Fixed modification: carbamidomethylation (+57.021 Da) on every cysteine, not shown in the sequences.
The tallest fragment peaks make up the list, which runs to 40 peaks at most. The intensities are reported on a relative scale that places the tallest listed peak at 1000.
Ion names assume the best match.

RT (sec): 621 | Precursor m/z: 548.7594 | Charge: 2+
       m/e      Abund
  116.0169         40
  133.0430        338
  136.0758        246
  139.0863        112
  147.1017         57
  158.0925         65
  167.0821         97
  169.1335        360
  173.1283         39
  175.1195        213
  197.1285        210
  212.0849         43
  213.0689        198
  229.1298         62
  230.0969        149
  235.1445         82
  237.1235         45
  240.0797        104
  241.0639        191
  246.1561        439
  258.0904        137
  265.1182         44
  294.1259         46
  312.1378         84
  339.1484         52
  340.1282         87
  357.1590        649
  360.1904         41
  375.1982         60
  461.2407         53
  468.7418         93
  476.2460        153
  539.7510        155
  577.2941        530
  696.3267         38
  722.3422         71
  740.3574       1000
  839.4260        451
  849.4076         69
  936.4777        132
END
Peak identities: 175.12 is y1 +R; 246.16 is y2 +A; 375.20 is y3 +E; 476.25 is y4 +T; 577.29 is y5 +T; 740.36 is y6 +Y; 839.43 is y7 +V; 936.48 is y8 +P; 468.74 is y8^2; 258.09 is b2 +CP; 357.16 is b3 +V; 158.09 is y1-NH3; 229.13 is y2-NH3; 722.34 is y6-H2O; 240.08 is b2-H2O; 339.15 is b3-H2O; 133.04 is a1; 230.10 is a2; 539.75 is precursor-H2O^2; 169.13 is int PV-CO; 197.13 is int PV; 237.12 is int YT-CO; 265.12 is int YT; 360.19 is int PVY; 461.24 is int PVYT; 136.08 is immonium Y
ID: CPVYTTEAR
Conf.: very strong, 99%
Mods: only the fixed ones; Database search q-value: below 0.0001

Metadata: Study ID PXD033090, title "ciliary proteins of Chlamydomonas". Organism: Chlamydomonas reinhardtii. Sample conditions: strain: 21gr (CC-1690, mt+); genotype: wild type; material: cilia. The protease used was trypsin. These are HCD spectra acquired on Q Exactive HF.